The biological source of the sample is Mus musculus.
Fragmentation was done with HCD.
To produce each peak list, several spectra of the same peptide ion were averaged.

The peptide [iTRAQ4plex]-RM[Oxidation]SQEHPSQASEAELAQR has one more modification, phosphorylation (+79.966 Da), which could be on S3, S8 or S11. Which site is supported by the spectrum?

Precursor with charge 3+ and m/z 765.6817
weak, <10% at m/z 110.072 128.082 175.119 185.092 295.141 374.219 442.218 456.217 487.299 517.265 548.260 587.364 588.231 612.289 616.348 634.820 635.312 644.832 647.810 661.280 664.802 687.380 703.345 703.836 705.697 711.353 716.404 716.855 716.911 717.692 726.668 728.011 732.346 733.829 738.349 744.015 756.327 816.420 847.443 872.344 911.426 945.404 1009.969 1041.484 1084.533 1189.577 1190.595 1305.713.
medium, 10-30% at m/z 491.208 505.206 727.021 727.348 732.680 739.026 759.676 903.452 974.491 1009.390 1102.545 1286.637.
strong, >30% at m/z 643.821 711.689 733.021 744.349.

The evidence from b6++ at 505.206, y12++ at 643.821 and y12 at 1286.637 fits S3 and not S8. Looking at y12++ at 643.821, y8 at 903.452 and y12 at 1286.637, the match is with S3, not with S11. Site = S3; peptide = [iTRAQ4plex]-RM[Oxidation]S[Phospho]QEHPSQASEAELAQR.

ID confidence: secure, 99%
Assignments: y1 +R = 175.119, y3 +AQ = 374.219, y4 +L = 487.299, y5 +E = 616.348, y6 +A = 687.380, y7 +E = 816.420, y8 +S = 903.452, y9 +A = 974.491, y10 +Q = 1102.545, y11 +S = 1189.577, y12 +P = 1286.637, y12++ = 643.821, b5 = 872.344, b6++ +H = 505.206, b9++ +PSQ = 661.280, y10-H2O = 1084.533, y12-H2O++ = 634.820, y12-NH3++ = 635.312, y13-H2O++ = 703.345, y13-NH3++ = 703.836, b3-H3PO4 = 517.265, b6-H3PO4 = 911.426, b6-CH4SO = 945.404, b6-H3PO4++ = 456.217, b8-H3PO4++ = 548.260, b9-H3PO4++ = 612.289, b10-H3PO4++ = 647.810, precursor-H3PO4+++ = 733.021, precursor-CH4SO+++ = 744.349, precursor-H2O+++ = 759.676, internal-PS = 185.092, imm H = 110.072, y11 13C = 1190.595